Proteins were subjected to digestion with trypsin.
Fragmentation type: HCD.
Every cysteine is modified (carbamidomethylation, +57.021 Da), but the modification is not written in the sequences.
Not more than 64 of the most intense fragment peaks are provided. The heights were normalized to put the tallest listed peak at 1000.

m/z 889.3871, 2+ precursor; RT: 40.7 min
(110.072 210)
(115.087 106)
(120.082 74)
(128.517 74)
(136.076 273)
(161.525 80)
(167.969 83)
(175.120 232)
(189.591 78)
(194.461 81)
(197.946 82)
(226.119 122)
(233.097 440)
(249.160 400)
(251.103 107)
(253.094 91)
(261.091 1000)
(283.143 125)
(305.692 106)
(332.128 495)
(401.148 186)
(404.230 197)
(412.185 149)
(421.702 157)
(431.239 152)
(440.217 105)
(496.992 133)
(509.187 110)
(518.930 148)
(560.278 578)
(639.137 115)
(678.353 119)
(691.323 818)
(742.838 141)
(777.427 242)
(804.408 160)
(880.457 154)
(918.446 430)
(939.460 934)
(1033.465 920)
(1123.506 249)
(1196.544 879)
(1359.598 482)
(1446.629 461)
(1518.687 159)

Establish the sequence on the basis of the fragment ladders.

The 2+ precursor at m/z 889.3871 corresponds to a neutral mass of 1776.760 Da.

From a start of water plus a proton (19.018), the y ions read from the C-terminal end:
y1 175.120: +156.102 = R
y3 431.239: +256.119 = possibly Q + Q
y4 560.278: +129.039 = E
y5 691.323: +131.045 = M
y6 804.408: +113.085 = L/I
y7 918.446: +114.038 = N
y8 1033.465: +115.019 = D
y9 1196.544: +163.079 = Y
y10 1359.598: +163.054 = Y
y11 1446.629: +87.031 = S
From the last y ion to the intact peptide (MH+): 331.14 = an open gap

Reading the b ions from the N-terminus, with a proton (1.007) as the start:
b2 261.091: +260.084 = possibly E + M
b3 332.128: +71.037 = A

Sequence with mass gaps: <260.084>ASYYDNLME<256.119>R. L = Leu or Ile.

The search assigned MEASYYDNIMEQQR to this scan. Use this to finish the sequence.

The gap of 260.084 is ME, calculated 260.083.
The gap of 256.119 is QQ, calculated 256.117.
Total: 1776.745 Da calculated, 1776.760 Da from the precursor.

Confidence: near certain
Marked peaks:
mz,ion
136.076,imm Y
175.120,y1
233.097,a2
251.103,int(SY)
261.091,b2
332.128,b3
401.148,b4-H2O
431.239,y3
560.278,y4
691.323,y5
804.408,y6
918.446,y7
1033.465,y8
1196.544,y9
1359.598,y10
1446.629,y11